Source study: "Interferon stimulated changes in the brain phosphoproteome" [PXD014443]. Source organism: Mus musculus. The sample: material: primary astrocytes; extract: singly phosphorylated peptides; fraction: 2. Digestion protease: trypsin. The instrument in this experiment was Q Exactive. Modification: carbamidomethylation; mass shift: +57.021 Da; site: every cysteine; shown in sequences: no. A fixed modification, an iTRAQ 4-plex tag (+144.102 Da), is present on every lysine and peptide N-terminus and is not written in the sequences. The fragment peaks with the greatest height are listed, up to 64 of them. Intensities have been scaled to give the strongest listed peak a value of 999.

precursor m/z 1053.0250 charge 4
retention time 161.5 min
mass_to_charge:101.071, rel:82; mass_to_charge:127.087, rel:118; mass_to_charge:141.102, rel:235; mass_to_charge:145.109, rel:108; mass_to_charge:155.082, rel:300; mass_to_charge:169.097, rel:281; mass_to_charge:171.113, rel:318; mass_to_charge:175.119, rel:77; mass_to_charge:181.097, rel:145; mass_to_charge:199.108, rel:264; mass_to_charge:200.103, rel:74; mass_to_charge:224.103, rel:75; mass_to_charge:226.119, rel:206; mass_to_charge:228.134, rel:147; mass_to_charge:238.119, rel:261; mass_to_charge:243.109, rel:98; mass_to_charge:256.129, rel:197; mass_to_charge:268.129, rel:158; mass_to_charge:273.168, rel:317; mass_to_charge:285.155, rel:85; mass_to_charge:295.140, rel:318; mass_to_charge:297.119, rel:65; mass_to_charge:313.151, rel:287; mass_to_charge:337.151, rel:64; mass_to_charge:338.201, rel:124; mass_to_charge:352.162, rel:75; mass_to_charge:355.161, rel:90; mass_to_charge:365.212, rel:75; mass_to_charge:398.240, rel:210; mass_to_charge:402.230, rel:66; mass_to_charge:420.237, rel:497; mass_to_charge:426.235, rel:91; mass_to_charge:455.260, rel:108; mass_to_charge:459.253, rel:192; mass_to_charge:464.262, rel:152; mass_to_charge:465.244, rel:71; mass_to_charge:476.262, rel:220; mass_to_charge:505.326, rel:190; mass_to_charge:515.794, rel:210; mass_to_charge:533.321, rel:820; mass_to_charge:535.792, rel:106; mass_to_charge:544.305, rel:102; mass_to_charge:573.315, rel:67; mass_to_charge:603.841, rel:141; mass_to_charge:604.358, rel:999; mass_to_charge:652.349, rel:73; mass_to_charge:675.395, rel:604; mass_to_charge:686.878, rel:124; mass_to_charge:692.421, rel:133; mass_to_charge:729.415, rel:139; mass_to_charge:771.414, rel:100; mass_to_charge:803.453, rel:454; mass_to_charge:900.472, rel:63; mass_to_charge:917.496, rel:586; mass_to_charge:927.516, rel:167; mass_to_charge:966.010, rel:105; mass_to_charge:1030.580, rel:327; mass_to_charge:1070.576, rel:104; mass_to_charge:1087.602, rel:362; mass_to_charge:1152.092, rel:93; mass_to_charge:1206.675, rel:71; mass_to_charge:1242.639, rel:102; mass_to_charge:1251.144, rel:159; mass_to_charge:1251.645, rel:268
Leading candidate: QFIAAQNLGPASGLPTPTSSPSSSSLPS[+79.9663]PLS[+79.9663]PTPRPFGR
Estimated confidence: 30%
Alternatives: QFIAAQNLGPASGLPTPTSS[+79.9663]PSSSSLPSPLS[+79.9663]PTPRPFGR (15%); QFIAAQNLGPASGLPT[+79.9663]PTSSPSSSSLPSPLS[+79.9663]PTPRPFGR (10%); QFIAAQNLGPAS[+79.9663]GLPTPTSSPSSSSLPSPLS[+79.9663]PTPRPFGR (10%); anything else (35%)
Neutral mass: 4208.071 Da
Fragment ions under the best match: imm Q at 101.071, int GP-28 at 127.087, int PA-28 at 141.102, tag ion at 145.109, int GP at 155.082, int PA at 169.097, int LG at 171.113, y1 at 175.119, int PT-18 at 181.097, int PT at 199.108, int AQ at 200.103, int GPA at 226.119, int NL at 228.134, int PAS-18 at 238.119, int QN at 243.109, int PAS at 256.129, b1 at 273.168, int NLG at 285.155, int GPAS at 313.151, y6(2+) at 365.212, b2-18 at 402.230, b2 at 420.237, int PASGL at 426.235, y8-18(2+) at 455.260, y8(2+) at 464.262, y4 at 476.262, a3 at 505.326, b3 at 533.321, y11-98(2+) at 603.841, b4 at 604.358, b5 at 675.395, y6 at 729.415, b6 at 803.453, b7-17 at 900.472, b7 at 917.496, y8 at 927.516, b8 at 1030.580, b9-17 at 1070.576, b9 at 1087.602, y11-98 at 1206.675